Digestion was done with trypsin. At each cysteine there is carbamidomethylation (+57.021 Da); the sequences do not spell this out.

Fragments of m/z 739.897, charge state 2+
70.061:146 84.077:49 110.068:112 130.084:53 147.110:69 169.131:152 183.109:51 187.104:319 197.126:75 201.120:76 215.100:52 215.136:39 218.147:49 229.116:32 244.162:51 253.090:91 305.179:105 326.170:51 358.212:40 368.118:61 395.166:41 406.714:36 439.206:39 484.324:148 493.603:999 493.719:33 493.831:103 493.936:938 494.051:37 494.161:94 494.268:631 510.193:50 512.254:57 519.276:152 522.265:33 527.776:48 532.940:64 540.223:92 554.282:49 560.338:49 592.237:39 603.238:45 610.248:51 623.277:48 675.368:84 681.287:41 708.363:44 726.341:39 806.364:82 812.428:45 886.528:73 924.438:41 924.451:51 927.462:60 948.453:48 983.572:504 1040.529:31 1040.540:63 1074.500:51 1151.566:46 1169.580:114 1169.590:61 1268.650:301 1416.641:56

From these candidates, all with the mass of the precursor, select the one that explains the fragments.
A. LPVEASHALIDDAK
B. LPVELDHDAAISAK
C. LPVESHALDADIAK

B, i.e. LPVELDHDAAISAK. Number of matched b and y ions: 5 for A, 11 for B and 5 for C.

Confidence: very high
Marked peaks: 130.08 y1-17 | 147.11 y1 | 201.12 y2-17 | 218.15 y2 | 305.18 y3 | 406.71 y8^2 | 512.25 y10-17^2 | 522.27 b10-18^2 | 560.34 y6 | 675.37 y7 | 812.43 y8 | 927.46 y9 | 1040.54 y10 | 1151.57 y11-18 | 1169.58 y11 | 1268.65 y12